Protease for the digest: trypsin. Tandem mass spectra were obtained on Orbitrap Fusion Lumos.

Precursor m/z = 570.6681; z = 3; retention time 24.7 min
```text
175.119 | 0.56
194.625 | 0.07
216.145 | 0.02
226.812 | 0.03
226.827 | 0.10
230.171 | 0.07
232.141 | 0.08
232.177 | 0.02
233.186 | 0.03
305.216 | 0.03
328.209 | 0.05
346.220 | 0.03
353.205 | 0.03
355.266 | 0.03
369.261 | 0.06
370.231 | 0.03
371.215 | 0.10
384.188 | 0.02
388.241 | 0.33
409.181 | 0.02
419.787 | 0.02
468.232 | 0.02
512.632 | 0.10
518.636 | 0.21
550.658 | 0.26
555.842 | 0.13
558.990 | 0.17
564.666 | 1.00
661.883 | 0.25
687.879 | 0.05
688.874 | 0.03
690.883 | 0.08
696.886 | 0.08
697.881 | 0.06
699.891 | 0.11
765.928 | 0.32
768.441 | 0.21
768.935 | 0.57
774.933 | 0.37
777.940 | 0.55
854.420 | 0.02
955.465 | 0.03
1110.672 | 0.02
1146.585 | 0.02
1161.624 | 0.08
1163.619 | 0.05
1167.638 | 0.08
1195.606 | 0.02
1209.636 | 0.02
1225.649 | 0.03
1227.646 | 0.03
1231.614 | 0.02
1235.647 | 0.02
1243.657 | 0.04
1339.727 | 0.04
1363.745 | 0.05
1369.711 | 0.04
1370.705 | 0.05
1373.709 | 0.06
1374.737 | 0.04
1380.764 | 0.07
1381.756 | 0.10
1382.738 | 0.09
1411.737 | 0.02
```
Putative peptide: (+304.21)-K(+304.21)TGNTPDGRR
Conf.: 0.95
Mods: a TMTpro tag on the N-terminus and a TMTpro tag on K1
Elemental formula: C59[13C]14H126N20[15N]4O22
Matched intensity: 39%
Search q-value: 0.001
Observed mass: 1708.982 Da
Matched peaks:
mz,ion
175.119,y1+
194.625,y3++
305.216,cleaved tag
369.261,b1++
370.231,y3-H2O+
371.215,y3-NH3+
388.241,y3+
419.787,b2++
555.842,b5++
564.666,prec-H2O+++
661.883,b7++
768.441,b9++
854.420,y8-H2O+
955.465,y9-H2O+
1110.672,b5+